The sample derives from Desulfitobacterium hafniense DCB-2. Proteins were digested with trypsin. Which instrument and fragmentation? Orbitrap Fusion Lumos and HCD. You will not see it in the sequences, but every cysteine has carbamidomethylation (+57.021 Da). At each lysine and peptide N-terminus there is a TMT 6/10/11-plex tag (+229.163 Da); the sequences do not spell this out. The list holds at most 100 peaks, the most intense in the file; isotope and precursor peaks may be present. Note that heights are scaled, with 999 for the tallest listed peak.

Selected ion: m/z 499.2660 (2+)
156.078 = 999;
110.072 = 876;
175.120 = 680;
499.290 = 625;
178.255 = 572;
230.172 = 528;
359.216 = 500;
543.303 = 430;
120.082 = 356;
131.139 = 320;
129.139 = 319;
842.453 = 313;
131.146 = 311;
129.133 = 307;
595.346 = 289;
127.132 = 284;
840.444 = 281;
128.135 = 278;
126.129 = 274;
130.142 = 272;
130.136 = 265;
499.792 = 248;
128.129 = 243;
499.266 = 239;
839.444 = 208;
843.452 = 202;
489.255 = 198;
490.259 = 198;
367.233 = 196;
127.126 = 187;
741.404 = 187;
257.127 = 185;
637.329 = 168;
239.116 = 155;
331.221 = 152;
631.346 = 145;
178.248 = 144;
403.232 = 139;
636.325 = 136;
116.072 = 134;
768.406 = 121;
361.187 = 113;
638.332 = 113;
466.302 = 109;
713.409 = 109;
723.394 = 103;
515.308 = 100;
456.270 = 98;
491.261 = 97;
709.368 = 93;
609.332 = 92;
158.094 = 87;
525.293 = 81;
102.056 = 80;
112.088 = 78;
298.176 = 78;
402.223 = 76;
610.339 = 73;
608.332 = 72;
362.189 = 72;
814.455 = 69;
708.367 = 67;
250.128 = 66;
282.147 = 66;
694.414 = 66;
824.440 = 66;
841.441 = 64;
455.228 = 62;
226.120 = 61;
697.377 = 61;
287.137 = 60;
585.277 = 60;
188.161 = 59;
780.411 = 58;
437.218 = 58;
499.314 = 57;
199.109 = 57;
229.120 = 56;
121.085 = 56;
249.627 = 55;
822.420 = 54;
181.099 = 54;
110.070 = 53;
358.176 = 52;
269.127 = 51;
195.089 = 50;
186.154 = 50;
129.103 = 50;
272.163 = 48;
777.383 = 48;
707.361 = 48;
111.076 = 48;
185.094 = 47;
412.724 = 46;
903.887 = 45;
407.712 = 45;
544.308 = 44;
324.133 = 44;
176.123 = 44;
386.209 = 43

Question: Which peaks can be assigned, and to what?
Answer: y(1)+ (156.078) | imm H (110.072) | whole tag (230.172) | b(1)+ (359.216) | b(3)+ (543.303) | reporter ion (131.139) | reporter ion (129.139) | b(6)+ (842.453) | reporter ion (131.146) | reporter ion (129.133) | reporter ion (127.132) | reporter ion (128.135) | reporter ion (126.129) | reporter ion (130.142) | reporter ion (130.136) | reporter ion (128.129) | p++ (499.266) | b(6)+ iso1 (843.452) | reporter ion (127.126) | b(5)+ (741.404) | y(2)+ (257.127) | y(2)-H2O+ (239.116) | a(1)+ (331.221) | a(5)+ (713.409) | b(5)-H2O+ (723.394) | a(3)+ (515.308) | b(2)+ (456.270) | b(3)-H2O+ (525.293) | imm E (102.056) | a(6)+ (814.455) | int. PSP (282.147) | b(6)-H2O+ (824.440) | y(4)+ (455.228) | y(4)-H2O+ (437.218) | y(3)+ (358.176) | imm H iso1 (111.076) | b(3)+ iso1 (544.308)

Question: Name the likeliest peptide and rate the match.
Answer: {"EPSPTTH": "confident"}

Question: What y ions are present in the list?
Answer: y1, y2, y3 and y4.

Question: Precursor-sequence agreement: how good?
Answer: With a calculated m/z of 499.2612, the error comes to +9.5 ppm.